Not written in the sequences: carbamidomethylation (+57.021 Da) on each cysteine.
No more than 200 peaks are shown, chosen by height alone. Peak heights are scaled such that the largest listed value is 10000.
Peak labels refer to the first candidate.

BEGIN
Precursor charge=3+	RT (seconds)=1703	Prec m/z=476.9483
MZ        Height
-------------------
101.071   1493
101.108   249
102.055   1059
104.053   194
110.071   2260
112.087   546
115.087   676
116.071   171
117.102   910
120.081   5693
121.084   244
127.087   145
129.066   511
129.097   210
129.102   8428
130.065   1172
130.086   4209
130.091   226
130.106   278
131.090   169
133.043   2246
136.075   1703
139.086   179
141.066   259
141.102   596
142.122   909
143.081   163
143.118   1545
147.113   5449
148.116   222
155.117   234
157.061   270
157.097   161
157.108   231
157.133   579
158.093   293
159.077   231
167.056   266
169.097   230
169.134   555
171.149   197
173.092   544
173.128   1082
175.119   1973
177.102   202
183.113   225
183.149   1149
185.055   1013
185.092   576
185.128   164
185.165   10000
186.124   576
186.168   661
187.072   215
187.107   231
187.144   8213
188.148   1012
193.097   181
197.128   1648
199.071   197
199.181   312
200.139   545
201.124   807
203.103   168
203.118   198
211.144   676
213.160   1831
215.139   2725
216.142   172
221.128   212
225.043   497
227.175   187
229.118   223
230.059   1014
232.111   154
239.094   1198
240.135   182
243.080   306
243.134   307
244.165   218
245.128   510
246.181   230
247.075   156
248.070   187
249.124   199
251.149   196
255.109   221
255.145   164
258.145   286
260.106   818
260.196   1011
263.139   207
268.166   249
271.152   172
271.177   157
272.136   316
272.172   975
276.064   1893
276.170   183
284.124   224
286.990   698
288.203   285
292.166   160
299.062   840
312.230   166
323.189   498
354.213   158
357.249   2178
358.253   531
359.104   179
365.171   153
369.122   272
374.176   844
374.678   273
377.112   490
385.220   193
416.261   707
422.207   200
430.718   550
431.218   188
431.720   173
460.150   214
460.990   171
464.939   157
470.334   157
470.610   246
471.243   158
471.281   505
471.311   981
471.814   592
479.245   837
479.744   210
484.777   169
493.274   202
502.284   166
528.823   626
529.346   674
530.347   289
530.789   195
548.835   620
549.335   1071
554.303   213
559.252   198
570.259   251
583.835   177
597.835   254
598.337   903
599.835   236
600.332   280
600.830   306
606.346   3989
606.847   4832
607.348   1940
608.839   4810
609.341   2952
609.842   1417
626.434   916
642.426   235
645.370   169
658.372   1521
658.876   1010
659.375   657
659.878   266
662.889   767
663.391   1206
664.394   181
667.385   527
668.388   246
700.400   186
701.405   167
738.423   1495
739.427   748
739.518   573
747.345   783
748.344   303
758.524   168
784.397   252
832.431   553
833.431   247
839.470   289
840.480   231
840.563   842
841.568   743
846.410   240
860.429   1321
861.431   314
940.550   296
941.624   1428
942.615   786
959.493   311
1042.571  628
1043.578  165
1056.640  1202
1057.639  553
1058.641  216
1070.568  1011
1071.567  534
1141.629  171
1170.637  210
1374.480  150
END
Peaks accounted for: 147.113 = y1, 260.196 = y2, 357.249 = y3, 470.334 = y4, 626.434 = y5, 739.518 = y6, 840.563 = y7, 471.311 = y8^2, 1056.640 = y9, 528.823 = y9^2, 608.839 = y10^2, 658.372 = y11^2, 213.160 = b2, 959.493 = b8, 129.102 = y1-H2O, 130.086 = y1-NH3, 599.835 = y10-H2O^2, 471.243 = b8-H2O^2, 185.165 = a2, 359.104 = internal-CDT-H2O, 377.112 = internal-CDT, 101.108 = imm(K), 112.087 = imm(R-NH3), 133.043 = imm(C(cam)), 131.090 = y1-NH3 isotope, 148.116 = y1 isotope, 186.168 = a2 isotope, 358.253 = y3 isotope, 471.814 = y8^2 isotope, 600.332 = y10-H2O^2 isotope, 600.830 = y10-H2O^2 2nd isotope, 609.341 = y10^2 isotope, 609.842 = y10^2 2nd isotope, 658.876 = y11^2 isotope, 659.375 = y11^2 2nd isotope, 659.878 = y11^2 3rd isotope, 841.568 = y7 isotope, 1057.639 = y9 isotope, 1058.641 = y9 2nd isotope
Best hit: IVCDTTLRIPLK
ID confidence: 0.99
Modifications: only the fixed ones
Formula: C63H113N17O18S
Monoisotopic mass: 1427.8170 Da
Precursor error: +4.2 ppm
Share of listed intensity explained: 37%
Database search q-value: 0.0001
Observed mass: 1427.823 Da
Residues the ladder does not order: none

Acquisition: Sample origin: Roseburia intestinalis L1-82. Conditions of this sample: strain: L1-82; genome: PRJNA30005; medium: YCFA with 0.5% glucose; time: mid-exponential phase. Protein digestion was performed with trypsin. Spectra were recorded on Q Exactive using HCD fragmentation.